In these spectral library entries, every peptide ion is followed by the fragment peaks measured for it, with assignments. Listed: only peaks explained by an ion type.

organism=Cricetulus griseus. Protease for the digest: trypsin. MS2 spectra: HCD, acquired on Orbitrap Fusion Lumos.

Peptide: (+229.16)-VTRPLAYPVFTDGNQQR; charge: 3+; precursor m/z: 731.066
120.081 151 immonium F
136.076 225 immonium Y
169.134 165 int PV-CO
175.119 287 y1
197.129 96 int PV
230.171 999 cleaved tag
329.239 103 b1
333.711 160 b4-NH3^2+
434.285 167 b6^2+
515.817 274 b7^2+
564.344 370 b8^2+
569.362 283 b3-NH3
602.302 917 y5
613.878 375 b9^2+
687.412 181 b10^2+
717.329 181 y6
779.499 175 b5-NH3
795.449 307 b12^2+
818.377 271 y7
823.961 129 b13^2+
839.568 73 a6
850.536 259 b6-NH3
867.564 105 b6
880.982 73 b14^2+
965.445 609 y8
1002.631 249 a7
1013.600 130 b7-NH3
1030.627 191 b7
1064.514 204 y9
1161.566 560 y10
1198.753 135 a9
1226.748 95 b9
1324.630 116 y11
1395.667 71 y12
1605.805 166 y14
Conf.: almost certain

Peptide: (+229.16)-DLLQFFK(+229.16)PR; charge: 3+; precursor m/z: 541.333
120.081 487 immonium F
158.092 105 y1-NH3
175.119 358 y1
230.170 999 cleaved tag
255.145 338 y2-NH3
272.172 378 y2
345.198 516 b1
430.286 188 a2
458.281 752 b2
505.336 186 int FK(+229.16)
526.316 106 y6^2+
543.370 130 a3
571.365 771 b3
582.859 223 y7^2+
612.403 154 y3-NH3
629.430 109 y3
639.401 422 y8^2+
652.402 132 int FFK(+229.16)
675.913 476 b7^2+
699.424 695 b4
759.471 166 y4-NH3
776.498 217 y4
846.492 200 b5
906.539 153 y5-NH3
923.565 414 y5
993.562 120 b6
1034.597 128 y6-NH3
1051.625 326 y6
1164.706 114 y7
Conf.: almost certain